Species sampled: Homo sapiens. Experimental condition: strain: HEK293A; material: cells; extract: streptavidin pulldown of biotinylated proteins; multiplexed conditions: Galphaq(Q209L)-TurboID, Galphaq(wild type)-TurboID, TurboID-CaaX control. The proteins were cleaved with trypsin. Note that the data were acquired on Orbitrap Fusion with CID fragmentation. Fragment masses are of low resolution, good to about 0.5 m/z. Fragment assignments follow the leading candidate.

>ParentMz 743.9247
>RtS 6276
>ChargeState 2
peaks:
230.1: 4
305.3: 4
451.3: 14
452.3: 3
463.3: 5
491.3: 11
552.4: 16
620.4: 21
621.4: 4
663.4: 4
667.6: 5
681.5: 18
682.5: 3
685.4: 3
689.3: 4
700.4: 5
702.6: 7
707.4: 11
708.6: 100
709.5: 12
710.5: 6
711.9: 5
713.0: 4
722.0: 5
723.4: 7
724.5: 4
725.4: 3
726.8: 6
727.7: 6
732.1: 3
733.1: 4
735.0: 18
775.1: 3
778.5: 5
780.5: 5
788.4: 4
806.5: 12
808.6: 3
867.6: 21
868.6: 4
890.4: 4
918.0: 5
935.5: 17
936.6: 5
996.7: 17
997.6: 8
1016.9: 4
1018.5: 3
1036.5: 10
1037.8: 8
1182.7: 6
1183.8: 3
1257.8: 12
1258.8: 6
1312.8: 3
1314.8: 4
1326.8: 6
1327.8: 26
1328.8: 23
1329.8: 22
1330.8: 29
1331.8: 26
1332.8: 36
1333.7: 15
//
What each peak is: 451.3 (y1), 452.3 (y1 iso1), 463.3 (a1), 491.3 (b1), 552.4 (y2), 620.4 (b2), 621.4 (b2 iso1), 663.4 (y3-18), 681.5 (y3), 682.5 (y3 iso1), 689.3 (b3-18), 707.4 (b3), 735.0 (prec-18(2+)), 778.5 (a4), 780.5 (y4), 788.4 (b4-18), 806.5 (b4), 867.6 (y5), 868.6 (y5 iso1), 935.5 (b5), 936.6 (b5 iso1), 996.7 (y6), 997.6 (y6 iso1), 1018.5 (b6-18), 1036.5 (b6)
Shortlist: {"(+304.21)-WESVETK(+304.21)": "99%"}
Modified residues: a TMTpro tag on the N-terminus and a TMTpro tag on K7
Formula: C55[13C]14H109N11[15N]4O20
Monoisotopic mass: 1485.8324 Da
Precursor mass error: +1.6 ppm
Share of listed intensity explained: 36%
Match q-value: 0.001
Protein's organism: Homo sapiens
Observed mass: 1485.835 Da